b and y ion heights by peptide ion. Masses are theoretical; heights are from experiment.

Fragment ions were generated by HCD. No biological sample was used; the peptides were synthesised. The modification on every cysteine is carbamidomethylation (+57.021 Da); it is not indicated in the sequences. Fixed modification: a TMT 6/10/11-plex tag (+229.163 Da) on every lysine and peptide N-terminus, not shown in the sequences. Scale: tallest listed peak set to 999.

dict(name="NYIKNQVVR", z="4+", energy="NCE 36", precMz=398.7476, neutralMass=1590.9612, msms=[
    (175.119, 859, "y1"),
    (274.187, 280, "y2"),
    (373.256, 230, "y3"),
    (486.811, 460, "y6 2+"),
    (489.313, 120, "b4 2+"),
    (501.314, 120, "y4"),
    (507.276, 999, "b2"),
    (543.353, 170, "y7 2+"),
    (546.334, 30, "b5 2+"),
    (615.357, 320, "y5"),
    (620.361, 30, "b3")
])

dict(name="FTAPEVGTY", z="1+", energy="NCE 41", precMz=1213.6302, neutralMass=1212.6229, msms=[
    (182.081, 50, "y1"),
    (283.129, 40, "y2"),
    (377.239, 999, "b1"),
    (478.286, 939, "b2"),
    (549.323, 390, "b3"),
    (646.376, 50, "b4"),
    (775.419, 140, "b5"),
    (874.487, 10, "b6")
])

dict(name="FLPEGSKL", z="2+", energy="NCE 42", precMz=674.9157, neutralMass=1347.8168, msms=[
    (377.239, 999, "b1"),
    (430.258, 30, "y6 2+"),
    (489.360, 80, "y2"),
    (490.323, 370, "b2"),
    (576.392, 60, "y3"),
    (609.368, 20, "b7 2+"),
    (633.413, 230, "y4"),
    (716.418, 50, "b4"),
    (762.456, 90, "y5"),
    (773.440, 30, "b5"),
    (859.509, 509, "y6"),
    (972.593, 80, "y7")
])